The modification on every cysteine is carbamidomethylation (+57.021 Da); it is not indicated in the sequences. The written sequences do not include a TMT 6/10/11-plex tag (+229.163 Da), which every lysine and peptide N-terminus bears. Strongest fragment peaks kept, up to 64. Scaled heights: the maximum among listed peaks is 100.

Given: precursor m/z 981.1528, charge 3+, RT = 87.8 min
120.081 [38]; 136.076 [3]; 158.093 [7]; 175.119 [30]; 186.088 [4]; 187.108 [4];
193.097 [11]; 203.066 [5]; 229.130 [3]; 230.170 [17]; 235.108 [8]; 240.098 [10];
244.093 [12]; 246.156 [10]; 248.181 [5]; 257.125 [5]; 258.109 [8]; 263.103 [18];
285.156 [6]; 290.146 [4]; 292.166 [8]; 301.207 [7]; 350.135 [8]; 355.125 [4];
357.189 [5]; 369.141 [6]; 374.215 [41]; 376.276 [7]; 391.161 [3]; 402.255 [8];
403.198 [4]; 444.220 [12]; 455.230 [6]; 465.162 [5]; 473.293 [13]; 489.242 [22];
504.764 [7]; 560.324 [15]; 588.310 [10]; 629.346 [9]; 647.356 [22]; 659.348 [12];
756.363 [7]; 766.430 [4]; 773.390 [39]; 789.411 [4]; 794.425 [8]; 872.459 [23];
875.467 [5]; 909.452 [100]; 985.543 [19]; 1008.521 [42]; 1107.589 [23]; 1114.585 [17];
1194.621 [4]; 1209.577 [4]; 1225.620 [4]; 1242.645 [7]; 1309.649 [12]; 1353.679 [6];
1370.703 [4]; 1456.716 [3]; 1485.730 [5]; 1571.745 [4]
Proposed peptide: ATASSFDVVSDFDQQELVNAVDQAR 99%
Mods: only the fixed ones
Calculated mass: 2940.4304 Da
Precursor error: +2.1 ppm
Share of listed intensity explained: 88%
Bond coverage: 24 of 24
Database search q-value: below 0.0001
Observed mass: 2940.437 Da
Peaks accounted for: 120.081 (imm. F), 158.093 (y1-NH3), 175.119 (y1), 186.088 (NA internal), 187.108 (VS internal), 203.066 (SD internal), 229.130 (y2-NH3), 230.170 (cleaved tag), 235.108 (SF internal), 240.098 (QE-H2O internal), 244.093 (DQ internal), 246.156 (y2), 257.125 (QQ internal), 258.109 (QE internal), 263.103 (FD internal), 285.156 (VNA internal), 301.207 (b1), 350.135 (SFD internal), 357.189 (y3-NH3), 374.215 (y3), 391.161 (FDQ internal), 402.255 (b2), 465.162 (SDFD internal), 473.293 (b3), 489.242 (y4), 560.324 (b4), 588.310 (y5), 629.346 (b5-H2O), 647.356 (b5), 659.348 (y6), 756.363 (y7-NH3), 766.430 (a6), 773.390 (y7), 794.425 (b6), 872.459 (y8), 909.452 (b7), 985.543 (y9), 1008.521 (b8), 1107.589 (b9), 1114.585 (y10), 1194.621 (b10), 1225.620 (y11-NH3), 1242.645 (y11), 1309.649 (b11), 1353.679 (y12-NH3), 1370.703 (y12), 1456.716 (b12), 1485.730 (y13), 1571.745 (b13)

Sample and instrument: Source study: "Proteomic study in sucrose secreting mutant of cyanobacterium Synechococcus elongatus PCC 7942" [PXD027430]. Organism: Synechococcus elongatus PCC 7942 = FACHB-805. Protein pellets digested with trypsin in ammonium bicarbonate/trifluoroethanol after TCEP/iodoacetamide; C18 StageTip cleanup; TMT labelling, pooled, SepPak cleanup; nanoLC C18 125 min gradient; Q Exactive HF-X, top-10 HCD. Sample details: strain: PCC 7942. Proteins were subjected to digestion with trypsin.